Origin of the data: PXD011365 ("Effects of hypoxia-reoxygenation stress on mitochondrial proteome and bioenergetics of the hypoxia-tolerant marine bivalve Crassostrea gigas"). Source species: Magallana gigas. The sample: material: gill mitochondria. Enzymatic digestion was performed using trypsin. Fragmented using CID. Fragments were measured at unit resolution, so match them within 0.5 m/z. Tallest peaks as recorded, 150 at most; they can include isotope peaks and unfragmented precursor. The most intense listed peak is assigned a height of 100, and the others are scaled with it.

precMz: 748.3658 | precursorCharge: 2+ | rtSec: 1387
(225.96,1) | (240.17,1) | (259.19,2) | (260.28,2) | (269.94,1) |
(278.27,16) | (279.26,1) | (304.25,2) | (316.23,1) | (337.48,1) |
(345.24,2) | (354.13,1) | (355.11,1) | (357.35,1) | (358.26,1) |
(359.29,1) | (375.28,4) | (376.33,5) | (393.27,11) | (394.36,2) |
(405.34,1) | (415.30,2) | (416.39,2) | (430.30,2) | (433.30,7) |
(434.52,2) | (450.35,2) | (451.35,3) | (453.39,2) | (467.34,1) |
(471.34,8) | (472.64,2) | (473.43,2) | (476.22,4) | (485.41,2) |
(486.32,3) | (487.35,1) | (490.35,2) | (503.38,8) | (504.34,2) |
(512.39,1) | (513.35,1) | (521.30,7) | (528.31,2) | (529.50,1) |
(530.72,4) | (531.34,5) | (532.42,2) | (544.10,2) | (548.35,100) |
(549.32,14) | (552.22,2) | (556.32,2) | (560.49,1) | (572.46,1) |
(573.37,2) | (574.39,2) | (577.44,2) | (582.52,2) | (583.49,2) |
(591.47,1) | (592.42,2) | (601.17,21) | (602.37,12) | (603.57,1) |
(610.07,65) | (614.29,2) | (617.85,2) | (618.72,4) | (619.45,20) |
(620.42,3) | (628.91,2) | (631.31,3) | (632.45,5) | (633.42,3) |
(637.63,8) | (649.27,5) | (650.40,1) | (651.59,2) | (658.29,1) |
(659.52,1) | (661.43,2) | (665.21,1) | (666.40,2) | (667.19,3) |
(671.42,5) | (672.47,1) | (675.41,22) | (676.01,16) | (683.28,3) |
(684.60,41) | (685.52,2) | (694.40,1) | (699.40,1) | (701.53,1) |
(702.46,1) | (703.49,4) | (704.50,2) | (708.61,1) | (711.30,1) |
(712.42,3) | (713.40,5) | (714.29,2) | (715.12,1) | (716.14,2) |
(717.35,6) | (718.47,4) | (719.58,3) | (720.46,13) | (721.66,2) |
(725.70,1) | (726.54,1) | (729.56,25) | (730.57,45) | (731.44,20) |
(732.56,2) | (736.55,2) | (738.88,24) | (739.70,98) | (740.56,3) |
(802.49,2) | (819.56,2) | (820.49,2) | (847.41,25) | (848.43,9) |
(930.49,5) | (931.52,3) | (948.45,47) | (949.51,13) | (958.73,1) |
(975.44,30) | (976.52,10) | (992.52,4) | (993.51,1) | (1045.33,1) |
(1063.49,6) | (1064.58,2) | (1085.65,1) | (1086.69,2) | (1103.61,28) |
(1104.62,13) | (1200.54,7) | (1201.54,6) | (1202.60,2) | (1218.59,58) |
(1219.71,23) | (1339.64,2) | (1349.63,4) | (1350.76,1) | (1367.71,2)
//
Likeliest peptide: RFEDAEVQKDMK (almost certain, 99%)
Mods: none; Elemental formula: C63H102N18O22S; Monoisotopic mass: 1494.7137 Da; Precursor mass error: +2.3 ppm; Intensity explained: 60%; Cleavages seen: 9 of 11; Order not fixed by the main ion series: R1-F2, E6-V7
Annotated peaks: 278.27: y2, 393.27: y3, 521.30: y4, 649.27: y5, 948.45: y8, 1063.49: y9, 304.25: b2, 433.30: b3, 548.35: b4, 619.45: b5, 847.41: b7, 975.44: b8, 1103.61: b9, 1218.59: b10, 610.07: b10(2+), 1349.63: b11, 675.41: b11(2+), 260.28: y2-H2O, 503.38: y4-H2O, 631.31: y5-H2O, 632.45: y5-NH3, 930.49: y8-H2O, 415.30: b3-H2O, 531.34: b4-NH3, 1200.54: b10-H2O, 739.70: p-H2O(2+), 394.36: y3 M+1, 532.42: b4-NH3 M+1, 549.32: b4 M+1, 620.42: b5 M+1, 650.40: y5 M+1, 848.43: b7 M+1, 949.51: y8 M+1, 976.52: b8 M+1, 1064.58: y9 M+1, 1104.62: b9 M+1, 1219.71: b10 M+1, 1350.76: b11 M+1